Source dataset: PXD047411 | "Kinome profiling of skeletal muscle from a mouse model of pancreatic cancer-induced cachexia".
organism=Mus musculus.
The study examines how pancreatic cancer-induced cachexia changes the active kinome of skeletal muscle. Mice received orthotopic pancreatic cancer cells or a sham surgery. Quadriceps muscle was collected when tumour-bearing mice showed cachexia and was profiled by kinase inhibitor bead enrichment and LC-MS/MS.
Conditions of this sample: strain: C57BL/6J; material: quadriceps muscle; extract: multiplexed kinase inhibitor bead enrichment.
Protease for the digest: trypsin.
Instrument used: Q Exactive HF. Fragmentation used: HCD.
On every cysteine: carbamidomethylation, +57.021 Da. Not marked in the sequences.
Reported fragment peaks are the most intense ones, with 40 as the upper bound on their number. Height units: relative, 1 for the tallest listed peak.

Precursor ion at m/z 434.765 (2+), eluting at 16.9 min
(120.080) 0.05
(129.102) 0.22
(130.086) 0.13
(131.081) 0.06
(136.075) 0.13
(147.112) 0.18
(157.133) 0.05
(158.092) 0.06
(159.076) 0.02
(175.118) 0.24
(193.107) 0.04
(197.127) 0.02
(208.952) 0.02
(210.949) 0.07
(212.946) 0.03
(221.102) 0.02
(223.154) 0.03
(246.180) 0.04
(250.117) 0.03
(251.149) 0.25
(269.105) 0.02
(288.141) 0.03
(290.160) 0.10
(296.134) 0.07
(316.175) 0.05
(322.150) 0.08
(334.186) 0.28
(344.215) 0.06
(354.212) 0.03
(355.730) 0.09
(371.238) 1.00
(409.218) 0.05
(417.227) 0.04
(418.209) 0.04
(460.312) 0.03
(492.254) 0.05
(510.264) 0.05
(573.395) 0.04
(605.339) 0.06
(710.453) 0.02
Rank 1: SAHLTIVK, probability 99%
Species: Mus musculus
Peak assignments:
ion	m/z
y1-H2O	129.102
y1-NH3	130.086
a2	131.081
y1	147.112
b2	159.076
y2	246.180
b3	296.134
y6(2+)	355.730
b4	409.218
y4	460.312
b5-H2O	492.254
b5	510.264
y5	573.395
b6-H2O	605.339
y6	710.453